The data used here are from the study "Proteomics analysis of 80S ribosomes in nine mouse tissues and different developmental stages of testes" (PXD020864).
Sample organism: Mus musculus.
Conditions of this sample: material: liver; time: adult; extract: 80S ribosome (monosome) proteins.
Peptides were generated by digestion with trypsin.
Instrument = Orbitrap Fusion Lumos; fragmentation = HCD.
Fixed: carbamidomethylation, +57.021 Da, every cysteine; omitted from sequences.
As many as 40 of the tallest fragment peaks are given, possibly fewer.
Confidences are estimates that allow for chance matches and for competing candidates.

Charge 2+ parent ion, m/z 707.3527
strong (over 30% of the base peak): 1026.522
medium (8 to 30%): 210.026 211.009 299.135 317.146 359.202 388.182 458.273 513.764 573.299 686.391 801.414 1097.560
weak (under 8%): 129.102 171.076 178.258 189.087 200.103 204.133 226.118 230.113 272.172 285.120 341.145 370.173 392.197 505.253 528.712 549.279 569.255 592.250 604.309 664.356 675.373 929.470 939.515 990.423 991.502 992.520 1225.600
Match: STQAPQDIDVSPR - 0.99
PTMs: none; Elemental formula: C58H96N18O23; Calculated monoisotopic mass: 1412.6896 Da; Share of listed intensity explained: 78%; Source protein: Cytochrome P450 2A5 (Cyp2a5, P20852); Position in protein: 464-476; Protein's organism: Mus musculus; Measured neutral mass: 1412.691 Da; Order not shown by the fragments: S1-T2, D7-I8, P12-R13
Ions assigned: y9 1026.522, y9 2+ 513.764, y10 1097.560, b3-H2O 299.135, b4 388.182, b3 317.146, y4 458.273, y7 801.414, y3 359.202, y5 573.299, int. QA 200.103, b2-H2O 171.076, y8 929.470, y11-H2O 2+ 604.309, y2 272.172, b4-H2O 370.173, int. PQD 341.145, y9-NH3 2+ 505.253, int. PQ 226.118, int. PQDID 569.255, int. TQ 230.113, b2 189.087, y10 2+ 549.279